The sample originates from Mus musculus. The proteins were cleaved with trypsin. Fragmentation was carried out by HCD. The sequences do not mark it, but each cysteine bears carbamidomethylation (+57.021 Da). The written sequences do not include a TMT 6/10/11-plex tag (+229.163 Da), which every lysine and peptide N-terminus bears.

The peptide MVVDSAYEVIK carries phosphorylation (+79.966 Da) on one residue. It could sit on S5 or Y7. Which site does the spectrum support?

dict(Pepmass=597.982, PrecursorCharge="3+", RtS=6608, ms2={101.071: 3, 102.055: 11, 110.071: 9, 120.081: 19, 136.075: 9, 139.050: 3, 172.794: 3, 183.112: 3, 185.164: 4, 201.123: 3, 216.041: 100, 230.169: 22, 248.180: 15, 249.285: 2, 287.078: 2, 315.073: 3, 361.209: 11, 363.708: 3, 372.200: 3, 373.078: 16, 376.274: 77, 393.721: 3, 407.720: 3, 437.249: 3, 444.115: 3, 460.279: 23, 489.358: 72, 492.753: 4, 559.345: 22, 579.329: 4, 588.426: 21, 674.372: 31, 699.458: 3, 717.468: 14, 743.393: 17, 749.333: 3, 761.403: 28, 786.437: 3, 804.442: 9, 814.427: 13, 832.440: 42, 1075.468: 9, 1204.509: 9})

The site is Y7, that is, MVVDSAY(+79.97)EVIK. Localization to Y7 is in line with b5 at 761.403 and b6 at 832.440; localization to S5 is not.

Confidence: probable
Other contenders: MVVDS(+79.97)AYEVIK (outside chance)
Matched peaks, assuming the first: 376.274 = y1 +K, 489.358 = y2 +I, 588.426 = y3 +V, 717.468 = y4 +E, 361.209 = b1 +M, 460.279 = b2 +V, 559.345 = b3 +V, 674.372 = b4 +D, 761.403 = b5 +S, 832.440 = b6 +A, 1075.468 = b7 +Y(+79.97), 1204.509 = b8 +E, 699.458 = y4-18, 743.393 = b5-18, 814.427 = b6-18, 804.442 = a6, 287.078 = int(AY(+79.97)-28), 315.073 = int(AY(+79.97)), 373.078 = int(Y(+79.97)E), 444.115 = int(AY(+79.97)E), 102.055 = imm(E), 136.075 = imm(Y), 216.041 = imm(Y(ph)), 230.169 = intact tag